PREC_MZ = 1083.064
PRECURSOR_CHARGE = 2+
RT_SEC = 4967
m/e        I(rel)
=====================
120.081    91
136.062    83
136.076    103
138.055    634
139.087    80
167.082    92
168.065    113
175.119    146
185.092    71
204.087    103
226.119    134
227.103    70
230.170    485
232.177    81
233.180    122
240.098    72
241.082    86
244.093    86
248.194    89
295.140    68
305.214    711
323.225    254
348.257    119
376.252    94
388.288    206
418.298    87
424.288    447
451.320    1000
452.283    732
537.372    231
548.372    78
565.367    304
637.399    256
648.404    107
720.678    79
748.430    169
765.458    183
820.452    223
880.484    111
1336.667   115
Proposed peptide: (tmtpro)-FIM(ox)GDSSVQDQWK(tmtpro)
Reliability: 99%
PTMs: a TMTpro tag on the N-terminus, oxidation on M3 and a TMTpro tag on K13; Theoretical neutral mass: 2164.1120 Da; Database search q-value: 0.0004; Species: Mus musculus; Observed mass: 2164.113 Da
Peaks accounted for:
- 120.081: imm(F)
- 244.093: int. QD
- 305.214: whole tag
- 424.288: a1
- 451.320: y1
- 452.283: b1
- 537.372: a2
- 565.367: b2
- 637.399: y2
- 648.404: b3-CH4SO
- 748.430: y3-NH3
- 765.458: y3
- 820.452: b5-CH4SO
- 880.484: y4
- 1336.667: b10-CH4SO

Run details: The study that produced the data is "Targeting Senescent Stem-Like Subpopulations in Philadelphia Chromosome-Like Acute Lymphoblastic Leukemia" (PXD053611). Organism: Mus musculus. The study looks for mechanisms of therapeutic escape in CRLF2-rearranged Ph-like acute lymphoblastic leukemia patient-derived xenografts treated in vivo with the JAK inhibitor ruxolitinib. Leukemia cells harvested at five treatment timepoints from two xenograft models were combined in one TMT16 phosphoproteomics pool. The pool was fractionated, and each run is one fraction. Sample conditions: run type: fraction series; material: leukemia cells from xenograft; health: CRLF2-rearranged Ph-like B-cell acute lymphoblastic leukemia; treatment: ruxolitinib in vivo; extract: TiO2 phosphopeptide enrichment; mixed channels: ruxolitinib 0, 3, 7, 28, 56 days in two xenograft models; fraction: 16. Digested with trypsin. The spectra come from Q Exactive HF, and fragmentation was by HCD.